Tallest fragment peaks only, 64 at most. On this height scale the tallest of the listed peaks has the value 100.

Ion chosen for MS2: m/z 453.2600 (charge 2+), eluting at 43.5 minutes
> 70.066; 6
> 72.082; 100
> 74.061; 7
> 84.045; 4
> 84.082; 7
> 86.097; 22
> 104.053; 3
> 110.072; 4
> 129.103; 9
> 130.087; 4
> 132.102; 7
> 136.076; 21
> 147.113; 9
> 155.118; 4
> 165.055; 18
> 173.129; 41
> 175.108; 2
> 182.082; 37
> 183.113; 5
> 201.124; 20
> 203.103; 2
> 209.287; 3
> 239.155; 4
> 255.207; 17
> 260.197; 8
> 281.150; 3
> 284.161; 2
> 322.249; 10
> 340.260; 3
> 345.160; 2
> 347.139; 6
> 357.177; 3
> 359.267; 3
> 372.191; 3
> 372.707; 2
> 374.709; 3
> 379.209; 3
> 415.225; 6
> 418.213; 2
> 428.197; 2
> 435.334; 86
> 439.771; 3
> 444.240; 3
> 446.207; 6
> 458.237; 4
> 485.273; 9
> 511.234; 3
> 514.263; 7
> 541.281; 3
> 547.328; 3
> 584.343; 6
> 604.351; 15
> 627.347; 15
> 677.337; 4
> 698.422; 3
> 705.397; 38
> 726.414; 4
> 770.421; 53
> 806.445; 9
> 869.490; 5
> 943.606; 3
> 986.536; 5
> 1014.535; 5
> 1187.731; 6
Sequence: VTTGGMVLK - 0.99
Chemical formula: C39H72N10O12S; Theoretical neutral mass: 904.5052 Da; Share of listed intensity explained: 44%; Bonds covered: 7 of 8; Organism: Homo sapiens
Matched peaks: 72.082 immonium V; 74.061 immonium T; 84.082 immonium K-NH3; 86.097 immonium L/I; 104.053 immonium M; 129.103 y1-H2O; 130.087 y1-NH3; 147.113 y1; 173.129 a2; 183.113 b2-H2O; 201.124 b2; 260.197 y2; 284.161 b3-H2O; 345.160 int(GGMV); 347.139 int(TGGM); 359.267 y3; 547.328 y5; 604.351 y6; 705.397 y7; 806.445 y8

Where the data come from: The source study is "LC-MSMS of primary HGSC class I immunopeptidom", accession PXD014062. The sample comes from Homo sapiens. Conditions of this sample: material: ovarian tumor tissue; clinical group: high-grade serous ovarian carcinoma; extract: MHC class I immunoprecipitated peptides (W6/32). No enzymatic digestion preceded the measurement of these peptides. Which instrument? Q Exactive HF.